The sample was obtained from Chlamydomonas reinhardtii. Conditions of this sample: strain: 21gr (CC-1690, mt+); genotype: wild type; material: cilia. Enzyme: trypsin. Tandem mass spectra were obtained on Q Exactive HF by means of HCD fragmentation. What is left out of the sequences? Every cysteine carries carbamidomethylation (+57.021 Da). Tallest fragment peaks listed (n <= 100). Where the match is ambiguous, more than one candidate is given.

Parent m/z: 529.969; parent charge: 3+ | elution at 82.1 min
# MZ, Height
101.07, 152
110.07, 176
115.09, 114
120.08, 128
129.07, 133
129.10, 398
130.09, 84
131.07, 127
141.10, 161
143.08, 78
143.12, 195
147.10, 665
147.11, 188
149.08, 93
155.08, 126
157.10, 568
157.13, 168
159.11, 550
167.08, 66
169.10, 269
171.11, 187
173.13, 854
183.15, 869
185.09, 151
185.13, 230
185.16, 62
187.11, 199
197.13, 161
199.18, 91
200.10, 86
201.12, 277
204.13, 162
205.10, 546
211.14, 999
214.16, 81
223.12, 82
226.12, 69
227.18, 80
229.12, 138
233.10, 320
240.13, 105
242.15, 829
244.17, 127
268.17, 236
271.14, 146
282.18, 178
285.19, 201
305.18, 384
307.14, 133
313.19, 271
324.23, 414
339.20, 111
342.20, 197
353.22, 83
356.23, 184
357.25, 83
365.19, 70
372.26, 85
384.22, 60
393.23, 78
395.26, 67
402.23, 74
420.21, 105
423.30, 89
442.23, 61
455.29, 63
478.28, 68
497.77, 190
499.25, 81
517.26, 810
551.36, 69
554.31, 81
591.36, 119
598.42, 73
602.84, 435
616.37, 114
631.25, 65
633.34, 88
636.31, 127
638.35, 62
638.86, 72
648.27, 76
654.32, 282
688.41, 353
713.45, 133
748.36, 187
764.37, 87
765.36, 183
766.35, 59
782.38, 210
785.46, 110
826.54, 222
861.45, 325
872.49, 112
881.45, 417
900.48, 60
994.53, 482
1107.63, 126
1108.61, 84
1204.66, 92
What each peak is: 101.07 is a2 | 110.07 is immonium H | 129.07 is b2 | 129.10 is y1-H2O | 130.09 is y1-NH3 | 147.11 is y1 | 187.11 is y2-NH3 | 204.13 is y2 | 214.16 is a3 | 240.13 is AAP internal | 242.15 is b3 | 282.18 is APL internal | 285.19 is a4 | 305.18 is y3 | 313.19 is b4 | 324.23 is PLL internal | 353.22 is LAAP internal | 356.23 is a5 | 365.19 is VQH internal | 384.22 is b5 | 395.26 is APLL internal | 420.21 is y4 | 423.30 is PLLV internal | 478.28 is LVQH internal | 497.77 is y9++ | 499.25 is y5-H2O | 517.26 is y5 | 551.36 is PLLVQ internal | 554.31 is y10++ | 602.84 is y11++ | 636.31 is y6-H2O | 638.35 is y12++ | 638.86 is y12++ M+1 | 654.32 is y6 | 764.37 is y7-H2O | 765.36 is y7-NH3 | 782.38 is y7 | 881.45 is y8 | 994.53 is y9 | 1204.66 is y11
First choice: AGLAAPLLVQHPDTGK - very high, 99%
Elemental formula: C71H118N20O21 | Calculated monoisotopic mass: 1586.8780 Da | Share of listed intensity explained: 41% | Bond coverage: 14 of 15 | Protein match: Dynein gamma chain, flagellar outer arm (ODA2, Q39575) | Observed mass: 1586.885 Da | Residues the ladder does not order: A1-G2